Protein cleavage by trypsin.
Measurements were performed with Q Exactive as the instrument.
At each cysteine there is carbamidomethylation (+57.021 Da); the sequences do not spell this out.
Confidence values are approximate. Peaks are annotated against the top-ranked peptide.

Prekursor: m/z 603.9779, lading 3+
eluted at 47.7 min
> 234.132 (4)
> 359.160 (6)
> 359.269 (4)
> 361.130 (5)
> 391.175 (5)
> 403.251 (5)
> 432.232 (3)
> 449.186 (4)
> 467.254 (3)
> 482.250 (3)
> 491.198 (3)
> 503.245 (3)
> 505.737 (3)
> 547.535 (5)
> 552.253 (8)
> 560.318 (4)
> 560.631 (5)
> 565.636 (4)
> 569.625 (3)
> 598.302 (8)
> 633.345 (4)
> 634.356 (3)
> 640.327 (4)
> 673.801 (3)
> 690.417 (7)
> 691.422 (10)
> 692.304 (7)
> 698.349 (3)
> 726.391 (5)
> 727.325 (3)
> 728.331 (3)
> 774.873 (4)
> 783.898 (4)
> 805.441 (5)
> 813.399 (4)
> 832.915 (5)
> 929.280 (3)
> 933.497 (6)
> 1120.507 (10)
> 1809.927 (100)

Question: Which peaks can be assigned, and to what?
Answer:
* 359.269 = y3 +VLK
* 690.417 = y6 +PYA
* 805.441 = y7 +D
* 933.497 = y8 +Q
* 467.254 = y8²⁺
* 633.345 = y11²⁺ +FGK
* 726.391 = y12²⁺ +W
* 783.898 = y13²⁺ +D
* 565.636 = y14³⁺ +K
* 359.160 = b3 +DKD
* 692.304 = b5 +WF
* 503.245 = b8²⁺ +GKQ
* 1120.507 = b9 +D
* 552.253 = b9-NH3²⁺
* 598.302 = prec-NH3³⁺
* 1809.927 = prec
* 391.175 = int WFG

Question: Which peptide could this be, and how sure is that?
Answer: DKDWFGKQDPYAVLK [0.99]